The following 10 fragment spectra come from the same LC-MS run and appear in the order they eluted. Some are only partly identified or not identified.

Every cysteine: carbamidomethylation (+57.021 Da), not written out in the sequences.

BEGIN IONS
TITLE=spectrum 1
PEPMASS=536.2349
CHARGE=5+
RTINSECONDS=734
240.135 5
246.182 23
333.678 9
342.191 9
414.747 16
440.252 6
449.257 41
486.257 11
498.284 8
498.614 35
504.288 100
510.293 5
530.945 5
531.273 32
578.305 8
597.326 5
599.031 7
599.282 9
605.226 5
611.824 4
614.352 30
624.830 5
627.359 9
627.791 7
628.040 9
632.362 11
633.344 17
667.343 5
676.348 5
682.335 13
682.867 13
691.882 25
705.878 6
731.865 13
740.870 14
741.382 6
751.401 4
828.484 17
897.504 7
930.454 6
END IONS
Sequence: ADGS(ph)HREDDEDSKPKPNSDLEAGK 45%; or ADGSHREDDEDS(ph)KPKPNSDLEAGK 10%; or something else 45%
Peaks accounted for for the leading candidate:
  578.31 y11(2+)
  605.23 b11-H3PO4(2+)
  633.34 y12-H2O(2+)
  930.45 y9

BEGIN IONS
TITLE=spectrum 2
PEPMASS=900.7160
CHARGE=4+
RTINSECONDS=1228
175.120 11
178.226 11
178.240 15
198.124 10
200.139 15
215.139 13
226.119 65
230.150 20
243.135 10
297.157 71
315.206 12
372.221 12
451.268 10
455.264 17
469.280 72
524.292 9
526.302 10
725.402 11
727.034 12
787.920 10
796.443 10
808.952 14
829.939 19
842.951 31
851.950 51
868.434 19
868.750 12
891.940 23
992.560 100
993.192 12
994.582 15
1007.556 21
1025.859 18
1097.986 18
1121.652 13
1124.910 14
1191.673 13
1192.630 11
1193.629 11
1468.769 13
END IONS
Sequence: TKPQAPGTAKPSQQS(ph)PAQTPAQQAKPVAQQPGPAK 50%; or TKPQAPGTAKPSQQSPAQT(ph)PAQQAKPVAQQPGPAK 30%; or TKPQAPGTAKPS(ph)QQSPAQTPAQQAKPVAQQPGPAK 10%; or something else 10%
Peaks accounted for for the leading candidate:
  200.14 y2-H2O
  226.12 APG internal
  230.15 b2
  297.16 PQA internal
  315.21 y3
  372.22 y4
  455.26 b4
  469.28 y5
  526.30 b5
  725.40 y7
  796.44 y8
  992.56 y10
  993.19 y29(3+)
  1191.67 y12

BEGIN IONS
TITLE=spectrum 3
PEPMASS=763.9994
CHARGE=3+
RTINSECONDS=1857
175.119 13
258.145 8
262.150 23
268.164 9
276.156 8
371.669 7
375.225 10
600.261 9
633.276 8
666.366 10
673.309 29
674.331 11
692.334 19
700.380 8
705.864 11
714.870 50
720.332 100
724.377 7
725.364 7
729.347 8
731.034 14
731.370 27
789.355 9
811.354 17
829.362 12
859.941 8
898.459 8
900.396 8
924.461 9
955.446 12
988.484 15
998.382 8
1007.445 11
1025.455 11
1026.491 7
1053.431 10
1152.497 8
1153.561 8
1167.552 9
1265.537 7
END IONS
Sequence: QPAEPGTSQEPGLASS(ph)PSGCPR 85%; or something else 15%
Modifications: phosphorylation on S16; Error: +1.3 ppm; Order not shown by the fragments: Q1-E10, P11-L13, A14-S16, P17-P21
Peaks accounted for:
  175.12 y1
  268.16 PGL internal
  371.67 y7-H3PO4(2+)
  600.26 PGTSQE internal
  633.28 y12(2+)
  673.31 y6
  829.36 y8-H3PO4
  900.40 y9-H3PO4
  998.38 y9
  1007.45 b10-H2O
  1025.46 b10
  1167.55 y12-H3PO4
  1265.54 y12

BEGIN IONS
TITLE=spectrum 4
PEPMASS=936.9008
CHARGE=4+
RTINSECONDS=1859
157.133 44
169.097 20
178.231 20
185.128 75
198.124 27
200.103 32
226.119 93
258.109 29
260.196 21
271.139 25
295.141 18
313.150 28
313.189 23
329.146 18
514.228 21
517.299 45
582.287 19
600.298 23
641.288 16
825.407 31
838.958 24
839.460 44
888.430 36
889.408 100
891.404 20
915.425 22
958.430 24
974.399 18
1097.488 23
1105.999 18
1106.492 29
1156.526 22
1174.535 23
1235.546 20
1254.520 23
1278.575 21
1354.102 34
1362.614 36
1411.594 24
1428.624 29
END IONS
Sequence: LAAGAESPQPASGNS(ph)PSEDDRSKSAPTS(ph)PCDQELK 40%; or LAAGAESPQPASGNSPS(ph)EDDRSKSAPTS(ph)PCDQELK 5%; or LAAGAESPQPAS(ph)GNSPSEDDRSKSAPTS(ph)PCDQELK 5%; or LAAGAESPQPASGNSPSEDDRSKS(ph)APTS(ph)PCDQELK 5%; or something else 45%
Peaks accounted for for the leading candidate:
  157.13 a2
  169.10 PA internal
  185.13 b2
  198.12 PQ-CO internal
  200.10 AAG internal
  226.12 PQ internal
  258.11 QE internal
  260.20 y2
  271.14 AAGA internal
  295.14 SPQ-H2O internal
  313.15 SPQ internal
  313.19 b4
  329.15 AGAE internal
  514.23 y13(3+)
  517.30 y4
  582.29 b7-H2O
  600.30 b7
  825.41 b9
  889.41 y7
  958.43 y8-H3PO4
  1156.53 y10-H3PO4
  1411.59 y26-H3PO4(2+)

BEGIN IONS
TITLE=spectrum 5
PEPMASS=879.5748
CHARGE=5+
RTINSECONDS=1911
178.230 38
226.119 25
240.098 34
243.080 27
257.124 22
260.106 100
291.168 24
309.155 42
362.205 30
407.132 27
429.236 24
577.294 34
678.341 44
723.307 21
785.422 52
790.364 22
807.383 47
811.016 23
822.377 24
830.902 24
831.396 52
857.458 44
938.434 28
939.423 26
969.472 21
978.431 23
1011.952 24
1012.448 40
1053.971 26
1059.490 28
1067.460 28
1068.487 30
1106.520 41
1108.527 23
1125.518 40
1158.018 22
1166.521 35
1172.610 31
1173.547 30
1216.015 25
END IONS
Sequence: MQVDQEEPHTEEQQQQPQT(ph)PAENKAESEEMETSQAGSK 45%; or MQVDQEEPHT(ph)EEQQQQPQTPAENKAESEEMETSQAGSK 10%; or something else 45%
Peaks accounted for for the leading candidate:
  243.08 b2-NH3
  257.12 QAG internal
  260.11 b2
  291.17 y3
  362.21 y4
  407.13 PQT(ph) internal
  577.29 y6
  678.34 y7
  790.36 y8-NH3
  807.38 y8
  938.43 y9
  1011.95 y19(2+)
  1012.45 y19(2+) iso1
  1067.46 y10

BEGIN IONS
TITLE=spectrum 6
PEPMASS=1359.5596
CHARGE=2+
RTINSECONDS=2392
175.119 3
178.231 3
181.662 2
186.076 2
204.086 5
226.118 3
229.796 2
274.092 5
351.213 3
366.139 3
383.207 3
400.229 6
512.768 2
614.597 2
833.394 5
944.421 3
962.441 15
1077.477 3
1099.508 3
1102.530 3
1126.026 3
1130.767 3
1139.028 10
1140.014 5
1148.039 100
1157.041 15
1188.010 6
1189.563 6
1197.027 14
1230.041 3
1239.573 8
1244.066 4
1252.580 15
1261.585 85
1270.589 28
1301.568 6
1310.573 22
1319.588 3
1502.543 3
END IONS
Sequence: SGT(ph)PPRPGS(ph)VTNMQADECTATPQR 35%; or SGT(ph)PPRPGSVT(ph)NMQADECTATPQR 35%; or S(ph)GTPPRPGS(ph)VTNMQADECTATPQR 5%; or S(ph)GTPPRPGSVT(ph)NMQADECTATPQR 5%; or something else 20%
Peaks accounted for for the leading candidate:
  175.12 y1
  226.12 PQ internal
  351.21 PPR internal
  383.21 y3-NH3
  400.23 y3
  833.39 y7
  944.42 y8-H2O
  962.44 y8
  1077.48 y9
  1099.51 b11-H3PO4
  1148.04 y21-H3PO4(2+)
  1188.01 y21-H2O(2+)
  1197.03 y21(2+)
  1310.57 p-H3PO4(2+)

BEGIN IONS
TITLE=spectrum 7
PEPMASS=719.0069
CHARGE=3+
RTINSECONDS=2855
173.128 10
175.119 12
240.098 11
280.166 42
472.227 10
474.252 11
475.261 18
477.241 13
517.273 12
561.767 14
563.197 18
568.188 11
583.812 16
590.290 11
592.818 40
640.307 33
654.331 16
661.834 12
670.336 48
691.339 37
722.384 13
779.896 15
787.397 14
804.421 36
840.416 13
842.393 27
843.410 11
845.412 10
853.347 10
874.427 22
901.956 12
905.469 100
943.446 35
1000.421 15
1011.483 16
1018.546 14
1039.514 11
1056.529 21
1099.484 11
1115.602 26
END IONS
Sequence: KS(ph)TTNPGSFVLTGMHNGQAK 35%; or KSTT(ph)NPGSFVLTGMHNGQAK 25%; or KSTTNPGS(ph)FVLTGMHNGQAK 20%; or KST(ph)TNPGSFVLTGMHNGQAK 10%
Peaks accounted for for the leading candidate:
  472.23 y9(2+)
  517.27 y5
  654.33 y6
  842.39 y8
  853.35 b8
  943.45 y9
  1000.42 b9
  1039.51 y10-NH3
  1056.53 y10
  1099.48 b10

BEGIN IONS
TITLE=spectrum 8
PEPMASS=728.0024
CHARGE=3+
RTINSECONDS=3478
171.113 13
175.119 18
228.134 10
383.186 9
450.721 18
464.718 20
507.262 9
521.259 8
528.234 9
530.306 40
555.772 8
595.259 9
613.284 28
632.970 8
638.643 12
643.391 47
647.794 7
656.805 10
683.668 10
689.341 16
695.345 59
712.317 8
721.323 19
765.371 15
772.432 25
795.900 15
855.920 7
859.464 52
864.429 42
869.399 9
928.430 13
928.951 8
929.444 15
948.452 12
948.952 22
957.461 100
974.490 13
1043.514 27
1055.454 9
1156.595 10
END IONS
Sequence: GLGEHRDYLS(ph)DSELNQLR 99%
Modifications: phosphorylation on S10; Error: +0.1 ppm; Order not shown by the fragments: G1-L2, E4-D7, N15-L17
Peaks accounted for:
  171.11 b2
  175.12 y1
  228.13 b3
  383.19 b7(2+)
  464.72 b8(2+)
  521.26 b9(2+)
  530.31 y4
  555.77 b10-H3PO4(2+)
  613.28 b11-H3PO4(2+)
  643.39 y5
  656.81 b12-H3PO4(2+)
  695.35 p-H3PO4(3+)
  721.32 b13-H3PO4(2+)
  765.37 b7
  772.43 y6
  795.90 y13-H3PO4(2+)
  859.46 y7
  864.43 y14-H3PO4(2+)
  928.43 b8
  928.95 y15-H3PO4(2+)
  957.46 y8-NH3
  974.49 y8
  1043.51 y9-H3PO4
  1156.60 y10-H3PO4

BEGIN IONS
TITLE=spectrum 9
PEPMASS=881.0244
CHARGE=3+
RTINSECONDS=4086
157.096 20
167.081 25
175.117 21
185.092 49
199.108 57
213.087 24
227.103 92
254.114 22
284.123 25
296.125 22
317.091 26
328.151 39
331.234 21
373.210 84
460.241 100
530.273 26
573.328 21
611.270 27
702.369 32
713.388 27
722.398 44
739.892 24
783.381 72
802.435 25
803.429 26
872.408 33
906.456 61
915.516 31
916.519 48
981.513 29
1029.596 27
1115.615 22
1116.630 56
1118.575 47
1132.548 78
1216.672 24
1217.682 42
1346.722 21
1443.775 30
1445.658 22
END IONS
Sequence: SSCSEYS(ph)PSIESDPEGFEISPEK 40%; or SSCSEYSPSIES(ph)DPEGFEISPEK 15%; or SSCSEYSPS(ph)IESDPEGFEISPEK 10%; or S(ph)SCSEYSPSIESDPEGFEISPEK 5%; or something else 30%
Peaks accounted for for the leading candidate:
  284.12 PEG internal
  317.09 b3-H2O
  373.21 y3
  460.24 y4
  573.33 y5
  702.37 y6
  872.41 y16-NH3(2+)
  906.46 y8
  1132.55 y10
  1445.66 y13-H2O

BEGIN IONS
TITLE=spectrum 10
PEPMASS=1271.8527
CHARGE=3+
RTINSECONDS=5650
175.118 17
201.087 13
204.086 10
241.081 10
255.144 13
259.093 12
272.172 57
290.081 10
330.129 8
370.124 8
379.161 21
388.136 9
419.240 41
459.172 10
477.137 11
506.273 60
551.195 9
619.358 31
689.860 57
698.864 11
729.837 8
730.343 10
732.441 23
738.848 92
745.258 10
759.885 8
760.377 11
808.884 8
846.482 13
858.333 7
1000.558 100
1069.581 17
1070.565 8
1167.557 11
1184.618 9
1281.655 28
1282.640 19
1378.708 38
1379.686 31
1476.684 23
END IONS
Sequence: AEEEECENDGVGGSLLCS(ph)YGTPPDS(ph)PGNLLSFPR 40%; or AEEEECENDGVGGS(ph)LLCSYGTPPDS(ph)PGNLLSFPR 20%; or AEEEECENDGVGGSLLCSY(ph)GTPPDS(ph)PGNLLSFPR 20%; or AEEEECENDGVGGSLLCSYGT(ph)PPDS(ph)PGNLLSFPR 5%
Peaks accounted for for the leading candidate:
  175.12 y1
  201.09 b2
  241.08 EE-H2O internal
  255.14 y2-NH3
  259.09 EE internal
  272.17 y2
  290.08 EC internal
  330.13 b3
  370.12 EEE-H2O internal
  388.14 EEE internal
  419.24 y3
  459.17 b4
  477.14 PPDS(ph) internal
  506.27 y4
  619.36 y5
  689.86 y13-H3PO4(2+)
  729.84 y13-H2O(2+)
  730.34 y13-H2O(2+) iso1
  732.44 y6
  738.85 y13(2+)
  808.88 y15-H2O(2+)
  846.48 y7
  1000.56 y9
  1069.58 y10-H3PO4
  1167.56 y10
  1281.66 y12-H3PO4
  1378.71 y13-H3PO4
  1476.68 y13

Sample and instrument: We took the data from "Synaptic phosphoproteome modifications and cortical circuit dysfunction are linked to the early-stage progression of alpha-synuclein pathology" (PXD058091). The sample material stems from Mus musculus. Sample details: strain: C57; material: sensorimotor cortex homogenate; treatment: alpha-synuclein preformed fibrils; time: 3 months post-injection; extract: phosphopeptide enrichment (PolyMAC). Digestion: trypsin. Mass spectrometer: Orbitrap Fusion Lumos. Fragmentation method: HCD.